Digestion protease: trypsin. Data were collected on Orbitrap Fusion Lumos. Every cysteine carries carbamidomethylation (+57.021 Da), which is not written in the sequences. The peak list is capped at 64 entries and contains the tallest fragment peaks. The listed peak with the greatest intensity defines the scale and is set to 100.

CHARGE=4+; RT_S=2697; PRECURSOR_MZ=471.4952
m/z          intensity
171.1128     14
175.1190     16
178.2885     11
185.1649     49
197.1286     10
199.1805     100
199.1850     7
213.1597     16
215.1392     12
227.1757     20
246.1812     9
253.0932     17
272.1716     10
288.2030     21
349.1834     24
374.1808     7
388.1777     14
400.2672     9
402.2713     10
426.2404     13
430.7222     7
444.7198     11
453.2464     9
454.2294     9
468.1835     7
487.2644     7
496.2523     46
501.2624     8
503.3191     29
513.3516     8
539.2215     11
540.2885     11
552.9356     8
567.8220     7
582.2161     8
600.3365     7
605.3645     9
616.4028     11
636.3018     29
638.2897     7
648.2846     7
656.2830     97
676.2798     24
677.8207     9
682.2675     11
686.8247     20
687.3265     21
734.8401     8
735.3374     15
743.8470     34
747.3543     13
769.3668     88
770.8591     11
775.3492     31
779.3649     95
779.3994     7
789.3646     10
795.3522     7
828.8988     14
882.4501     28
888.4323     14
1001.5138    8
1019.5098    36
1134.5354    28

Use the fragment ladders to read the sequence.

The 4+ precursor at m/z 471.4952 corresponds to a neutral mass of 1881.952 Da.

y series, C-terminal residue first, counted from water plus a proton (19.018):
y1 175.1190: +156.1012 = R
y3 349.1834: +174.0644 = a mass that would fit S + S
y4 496.2523: +147.0689 = F
y5 656.2830: +160.0307 = C(+57.02)
y6 769.3668: +113.0838 = L/I
y7 882.4501: +113.0833 = L/I
y8 1019.5098: +137.0597 = H
y9 1134.5354: +115.0256 = D
MH+ - last y ion: 748.42 = a stretch of undetermined residues

Here is the b series, read from the N-terminus and starting from a proton (1.007):
b2 227.1757: +226.1684 = a mass that would fit L/I + L/I
b(n) 1001.5138: +774.3381 = a stretch of undetermined residues

Joining the ladders at b 227.1757 and y 1134.5354: 522.26 = a stretch of undetermined residues

Reading, N- to C-terminus: <226.1684><522.26>DHLLCF<174.0644>R (unresolved stretches are given as masses). I and L are not distinguished.

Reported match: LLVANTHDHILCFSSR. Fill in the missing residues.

LL accounts for the 226.1684 gap (calc. 226.168).
VANTH accounts for the 522.26 gap (calc. 522.255).
SS accounts for the 174.0644 gap (calc. 174.064).
The whole peptide comes to 1881.952 Da, against 1881.952 measured.

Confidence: very strong
Interpreted peaks:
171.1128  internal VA
175.1190  y_1
185.1649  internal LV-28
199.1805  a_2
213.1597  internal LV
227.1757  b_2
253.0932  internal HD
349.1834  y_3
468.1835  internal NTHD
496.2523  y_4
501.2624  b_9^2
552.9356  y_14^3
636.3018  y_10^2
656.2830  y_5
677.8207  y_11-18^2
686.8247  y_11^2
687.3265  y_11^2 isotope
734.8401  y_12-18^2
735.3374  y_12-17^2
743.8470  y_12^2
769.3668  y_6
770.8591  y_13-17^2
779.3649  y_13^2
828.8988  y_14^2
882.4501  y_7
1001.5138  b_9
1019.5098  y_8
1134.5354  y_9